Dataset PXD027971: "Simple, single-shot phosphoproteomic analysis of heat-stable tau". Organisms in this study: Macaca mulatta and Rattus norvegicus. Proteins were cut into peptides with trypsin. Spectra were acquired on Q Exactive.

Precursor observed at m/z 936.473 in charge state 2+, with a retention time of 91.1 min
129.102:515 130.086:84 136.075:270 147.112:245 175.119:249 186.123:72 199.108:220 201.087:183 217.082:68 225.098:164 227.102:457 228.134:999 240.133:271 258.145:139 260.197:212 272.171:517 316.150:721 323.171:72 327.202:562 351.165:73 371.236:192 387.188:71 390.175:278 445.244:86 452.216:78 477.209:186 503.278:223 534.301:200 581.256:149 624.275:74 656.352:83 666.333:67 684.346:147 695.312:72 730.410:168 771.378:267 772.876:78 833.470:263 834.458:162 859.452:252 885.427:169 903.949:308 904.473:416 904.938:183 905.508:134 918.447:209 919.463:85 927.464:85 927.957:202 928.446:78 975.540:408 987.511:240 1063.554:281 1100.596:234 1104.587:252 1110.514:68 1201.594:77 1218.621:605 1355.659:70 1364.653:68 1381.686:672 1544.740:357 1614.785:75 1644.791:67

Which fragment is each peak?
147.11	y1+ +K
260.20	y2+ +L
503.28	y4+ +NE
730.41	y6+ +NI
859.45	y7+ +E
987.51	y8+ +Q
1100.60	y9+ +L
1614.79	y13+
258.15	b2+ +EK
387.19	b3+ +E
885.43	b7+
129.10	y1-H2O+
130.09	y1-NH3+
240.13	b2-H2O+
927.46	precursor-H2O++
927.96	precursor-NH3++

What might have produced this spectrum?
- EKEEQQLQENINELK - secure
Probably mixed in: INVYYNEAAGNKYVPR (2+, m/z 935.98): y1+ 175.12, b2+ 228.13, y2+ 272.17, b3+ 327.20, y4+ 534.30, y9+ 975.54, y10+ 1104.59, y11+ 1218.62, y12+ 1381.69, y13+ 1544.74